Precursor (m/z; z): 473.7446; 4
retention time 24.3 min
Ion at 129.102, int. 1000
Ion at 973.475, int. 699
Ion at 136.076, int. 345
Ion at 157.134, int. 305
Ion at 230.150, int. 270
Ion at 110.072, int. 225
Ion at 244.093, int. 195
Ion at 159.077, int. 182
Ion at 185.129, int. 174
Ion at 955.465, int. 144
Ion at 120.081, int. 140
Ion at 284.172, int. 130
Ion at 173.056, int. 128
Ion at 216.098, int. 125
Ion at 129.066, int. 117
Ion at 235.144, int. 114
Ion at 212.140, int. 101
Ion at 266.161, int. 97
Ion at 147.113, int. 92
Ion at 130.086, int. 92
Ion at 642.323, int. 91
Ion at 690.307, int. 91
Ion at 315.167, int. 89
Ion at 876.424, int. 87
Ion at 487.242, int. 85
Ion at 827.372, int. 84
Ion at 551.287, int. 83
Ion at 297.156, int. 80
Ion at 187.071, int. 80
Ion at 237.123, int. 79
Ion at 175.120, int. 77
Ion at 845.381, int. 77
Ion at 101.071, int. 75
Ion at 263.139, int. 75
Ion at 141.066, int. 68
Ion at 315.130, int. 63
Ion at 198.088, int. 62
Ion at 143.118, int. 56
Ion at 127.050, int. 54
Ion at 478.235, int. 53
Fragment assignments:
y1: 147.113
y2: 284.172
y5: 642.323
y7: 876.424
y8: 973.475
y8++: 487.242
y9++: 551.287
b2: 185.129
y1-H2O: 129.102
y1-NH3: 130.086
y2-H2O: 266.161
y8-H2O: 955.465
y8-H2O++: 478.235
a2: 157.134
int AG: 129.066
int N[Deamidated]A-CO: 159.077
int GN[Deamidated]: 173.056
int N[Deamidated]A: 187.071
int TK-H2O: 212.140
int TK: 230.150
int VY-CO: 235.144
int AGN[Deamidated]: 244.093
int VY: 263.139
int AGN[Deamidated]A: 315.130
int PSFTQE: 690.307
imm(Q): 101.071
imm(H): 110.072
imm(F): 120.081
imm(Y): 136.076
Sequence: LAGN[Deamidated]AVYTKPSFTQEHK - probable
PTMs: deamidation on N4
Elemental formula: C85H130N22O27
Cleavages seen: 7 of 16

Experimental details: The sample under study is from Homo sapiens. Recorded for this sample: material: ejaculated spermatozoa. The peptides come from proteins digested with trypsin. Fragmentation was done with HCD.